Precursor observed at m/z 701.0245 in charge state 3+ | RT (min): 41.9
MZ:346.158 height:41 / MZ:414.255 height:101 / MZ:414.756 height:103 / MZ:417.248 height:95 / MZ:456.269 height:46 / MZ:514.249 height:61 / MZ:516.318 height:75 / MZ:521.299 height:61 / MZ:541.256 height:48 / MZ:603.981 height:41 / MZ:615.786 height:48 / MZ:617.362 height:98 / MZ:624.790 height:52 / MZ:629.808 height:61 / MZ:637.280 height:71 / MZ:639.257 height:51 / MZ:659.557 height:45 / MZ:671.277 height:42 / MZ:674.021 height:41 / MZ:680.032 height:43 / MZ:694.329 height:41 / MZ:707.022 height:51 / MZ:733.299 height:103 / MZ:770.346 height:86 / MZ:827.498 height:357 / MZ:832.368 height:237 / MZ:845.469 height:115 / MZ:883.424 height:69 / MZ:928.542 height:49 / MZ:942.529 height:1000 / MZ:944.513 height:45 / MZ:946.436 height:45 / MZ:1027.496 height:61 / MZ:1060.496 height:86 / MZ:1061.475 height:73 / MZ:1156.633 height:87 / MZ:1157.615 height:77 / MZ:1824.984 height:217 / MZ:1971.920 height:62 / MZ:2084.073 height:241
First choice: VNMMEQVLDVPQQEVITK
Confidence: 0.90
PTMs: none; Theoretical neutral mass: 2100.0595 Da; Precursor error: -3.7 ppm; Explained intensity: 39%; Cleavages seen: 6 of 17; Protein's organism: Caulobacter vibrioides; Measured neutral mass: 2100.052 Da
Annotation: 521.30 is y9(2+), 733.30 is b6, 832.37 is b7, 845.47 is y7, 942.53 is y8, 1060.50 is b9, 1156.63 is y10
Probably mixed in: EFHDAGLLSGM(ox)TPLTVLER/3 at m/z 701.36, with 417.25 is y3, 617.36 is y5, 770.35 is b7, 827.50 is y7, 883.42 is b8, 928.54 is y8

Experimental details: Organism: Caulobacter vibrioides NA1000. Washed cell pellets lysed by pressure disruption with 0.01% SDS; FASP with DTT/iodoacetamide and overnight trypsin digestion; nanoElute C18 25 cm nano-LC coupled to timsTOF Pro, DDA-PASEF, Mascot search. Sample details: strain: NA1000; material: whole cells. The proteins had been digested by trypsin. The peptides were measured on timsTOF Pro.